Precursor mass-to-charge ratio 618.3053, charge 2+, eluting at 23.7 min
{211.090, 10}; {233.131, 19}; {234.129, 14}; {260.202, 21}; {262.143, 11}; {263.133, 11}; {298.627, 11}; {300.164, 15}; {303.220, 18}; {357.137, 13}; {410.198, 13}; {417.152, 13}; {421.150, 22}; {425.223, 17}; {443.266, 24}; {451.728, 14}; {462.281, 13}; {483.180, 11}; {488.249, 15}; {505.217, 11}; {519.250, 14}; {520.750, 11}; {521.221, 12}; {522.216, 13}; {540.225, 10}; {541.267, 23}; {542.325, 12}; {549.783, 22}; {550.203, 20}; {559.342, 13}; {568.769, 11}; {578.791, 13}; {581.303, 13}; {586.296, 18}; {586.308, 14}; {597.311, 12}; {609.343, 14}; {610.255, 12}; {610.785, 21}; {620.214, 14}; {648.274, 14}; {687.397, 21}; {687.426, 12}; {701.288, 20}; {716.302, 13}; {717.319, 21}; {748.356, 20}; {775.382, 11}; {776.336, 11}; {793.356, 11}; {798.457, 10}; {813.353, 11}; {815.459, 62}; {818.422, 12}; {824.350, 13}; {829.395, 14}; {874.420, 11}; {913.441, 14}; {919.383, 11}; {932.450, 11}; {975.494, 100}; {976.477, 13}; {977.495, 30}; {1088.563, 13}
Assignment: M[+15.9949]IC[+57.0215]QQVEAIK, probability 99%
Modified residues: oxidation on M1 and carbamidomethylation on C3
Intensity explained: 32%
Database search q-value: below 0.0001
Observed mass: 1234.596 Da
Residues whose order the peaks leave open: E7-A8, I9-K10
Annotated peaks: y_8 at 975.494, y_7 at 815.459, b_3 at 421.150, y_6 at 687.397, y_2 at 260.202, a_2 at 233.131, y_8++ at 488.249, p-CH4SO++ at 586.308, y_5 at 559.342, y_9 at 1088.563, C[+57.0215]QQ internal at 417.152, y_5-NH3 at 542.325, b_6 at 776.336

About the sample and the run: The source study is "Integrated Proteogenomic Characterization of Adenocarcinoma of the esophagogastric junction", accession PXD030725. The specimen is from Homo sapiens. Sample conditions: material: esophagogastric junction tissue. The protease here was trypsin. MS instrument: autoflex.